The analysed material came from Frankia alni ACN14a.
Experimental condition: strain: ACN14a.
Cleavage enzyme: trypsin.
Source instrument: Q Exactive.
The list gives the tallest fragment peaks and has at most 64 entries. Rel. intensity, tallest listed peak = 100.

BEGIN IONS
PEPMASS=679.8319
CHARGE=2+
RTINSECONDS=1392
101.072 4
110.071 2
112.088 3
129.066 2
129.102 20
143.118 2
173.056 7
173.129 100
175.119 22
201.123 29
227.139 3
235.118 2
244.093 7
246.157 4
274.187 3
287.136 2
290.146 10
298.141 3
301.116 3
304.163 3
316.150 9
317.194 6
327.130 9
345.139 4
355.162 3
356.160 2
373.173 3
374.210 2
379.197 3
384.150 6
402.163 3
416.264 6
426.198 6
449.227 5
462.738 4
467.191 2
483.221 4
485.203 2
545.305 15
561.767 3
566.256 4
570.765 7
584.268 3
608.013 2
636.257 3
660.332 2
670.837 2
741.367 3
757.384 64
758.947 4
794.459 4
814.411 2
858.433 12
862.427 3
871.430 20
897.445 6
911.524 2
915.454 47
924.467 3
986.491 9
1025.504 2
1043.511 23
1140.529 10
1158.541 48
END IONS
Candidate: TVDGAGTPDEVAAR
Reliability: very high
Lower-ranked matches: -
Precursor error: +1.4 ppm | Backbone bonds with an ion: 12 of 13 | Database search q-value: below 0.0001 | Protein: Adenylate kinase (adk, Q0RFY5) | Protein positions: 168-181 | Taxon: Frankia alni
Fragment ions:
175.12  y1+ +R
246.16  y2+ +A
317.19  y3+ +A
416.26  y4+ +V
545.31  y5+ +E
660.33  y6+ +D
757.38  y7+ +P
379.20  y7++
858.43  y8+ +T
915.45  y9+ +G
986.49  y10+ +A
1043.51  y11+ +G
1158.54  y12+ +D
201.12  b2+ +TV
316.15  b3+ +D
373.17  b4+ +G
897.45  y9-H2O+
449.23  y9-H2O++
1025.50  y11-H2O+
1140.53  y12-H2O+
570.77  y12-H2O++
298.14  b3-H2O+
355.16  b4-H2O+
426.20  b5-H2O+
483.22  b6-H2O+
584.27  b7-H2O+
173.13  a2+
101.07  internal GA-CO
129.07  internal GA
173.06  internal DG
244.09  internal DGA
287.14  internal GAGT
301.12  internal DGAG
112.09  imm R-NH3